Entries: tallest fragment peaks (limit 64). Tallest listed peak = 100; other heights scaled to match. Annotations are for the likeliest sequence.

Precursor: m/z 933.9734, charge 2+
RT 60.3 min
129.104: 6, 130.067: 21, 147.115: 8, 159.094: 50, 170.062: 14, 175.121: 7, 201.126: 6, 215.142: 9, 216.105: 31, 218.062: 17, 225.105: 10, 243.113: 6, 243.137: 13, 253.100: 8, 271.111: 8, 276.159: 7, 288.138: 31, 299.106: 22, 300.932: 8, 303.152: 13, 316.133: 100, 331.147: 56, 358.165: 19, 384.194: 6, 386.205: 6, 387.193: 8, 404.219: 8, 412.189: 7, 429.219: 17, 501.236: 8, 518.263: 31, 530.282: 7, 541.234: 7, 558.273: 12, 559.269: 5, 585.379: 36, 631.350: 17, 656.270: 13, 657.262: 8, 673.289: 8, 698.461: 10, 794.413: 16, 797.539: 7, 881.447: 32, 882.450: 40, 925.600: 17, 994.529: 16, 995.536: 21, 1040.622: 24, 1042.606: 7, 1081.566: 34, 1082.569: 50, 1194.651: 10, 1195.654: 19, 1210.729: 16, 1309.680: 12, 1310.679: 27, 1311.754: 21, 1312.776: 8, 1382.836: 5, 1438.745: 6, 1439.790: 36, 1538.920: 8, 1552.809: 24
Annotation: 147.12: y1 +K; 276.16: y2 +E; 404.22: y3 +Q; 518.26: y4 +N; 631.35: y5 +L; 794.41: y6 +Y; 881.45: y7 +S; 994.53: y8 +L; 1081.57: y9 +S; 1194.65: y10 +L; 1309.68: y11 +D; 316.13: b2 +WE; 429.22: b3 +L; 673.29: b5 +ED; 129.10: y1-H2O; 386.21: y3-H2O; 387.19: y3-NH3; 501.24: y4-NH3; 288.14: a2; 358.17: int. LED; 159.09: Imm-W
Hits: {"WELEDLSLSYLNQEK": "99%"}
Elemental formula: C84H127N19O29; Calculated mass: 1865.9047 Da; Mass error: +14.7 ppm; Stretches of unproven order: W1-E2

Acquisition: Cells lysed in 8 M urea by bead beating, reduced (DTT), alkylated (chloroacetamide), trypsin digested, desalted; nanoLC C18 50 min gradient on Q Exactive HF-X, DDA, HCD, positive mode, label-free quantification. Sample conditions: material: bacterial cells; medium: meat simulation medium; time: exponential growth phase. Peptides were produced with trypsin as the protease. Instrument: Q Exactive HF-X (fragmentation by HCD).